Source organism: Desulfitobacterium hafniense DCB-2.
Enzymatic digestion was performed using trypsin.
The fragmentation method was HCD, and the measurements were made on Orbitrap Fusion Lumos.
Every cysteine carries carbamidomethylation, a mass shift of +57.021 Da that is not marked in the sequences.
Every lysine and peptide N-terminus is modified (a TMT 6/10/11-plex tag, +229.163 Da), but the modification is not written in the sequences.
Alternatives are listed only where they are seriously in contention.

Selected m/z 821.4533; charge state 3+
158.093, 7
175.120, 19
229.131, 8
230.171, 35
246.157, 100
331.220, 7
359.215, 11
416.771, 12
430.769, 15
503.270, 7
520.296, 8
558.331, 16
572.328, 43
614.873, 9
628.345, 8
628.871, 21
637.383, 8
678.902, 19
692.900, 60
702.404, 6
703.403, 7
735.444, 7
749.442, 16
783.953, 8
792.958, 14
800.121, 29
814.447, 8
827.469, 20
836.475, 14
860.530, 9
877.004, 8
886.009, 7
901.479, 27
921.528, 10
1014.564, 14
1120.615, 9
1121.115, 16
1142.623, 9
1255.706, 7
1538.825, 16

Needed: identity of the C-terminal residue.
The residue is arginine (R).

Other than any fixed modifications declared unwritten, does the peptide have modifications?
Yes, the peptide carries oxidation on M16.

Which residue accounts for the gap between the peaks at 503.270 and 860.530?
Here the gap is 357.260, a match for lysine (K) with a TMT 6/10/11-plex tag with its residue mass of 357.258.

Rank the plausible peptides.
EGSKPGELQISSVALM[Oxidation]DAR
Certainty: secure, 99%

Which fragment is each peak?
* 158.093 = y1-NH3
* 175.120 = y1
* 229.131 = y2-NH3
* 230.171 = whole tag
* 246.157 = y2
* 331.220 = a1
* 359.215 = b1
* 430.769 = b4++
* 503.270 = b3
* 572.328 = b7++
* 628.345 = y6-CH4SO
* 628.871 = b8++
* 692.900 = b9++
* 749.442 = b10++
* 783.953 = b11-H2O++
* 792.958 = b11++
* 800.121 = precursor-CH4SO+++
* 814.447 = y8-CH4SO
* 827.469 = b12-H2O++
* 836.475 = b12++
* 860.530 = b4
* 877.004 = b13-H2O++
* 886.009 = b13++
* 901.479 = y9-CH4SO
* 921.528 = b14++
* 1014.564 = y10-CH4SO
* 1142.623 = y11-CH4SO
* 1255.706 = y12-CH4SO
* 1538.825 = y15-CH4SO

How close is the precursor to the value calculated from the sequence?
Using the theoretical m/z of 821.4490, one obtains an error of +5.2 ppm.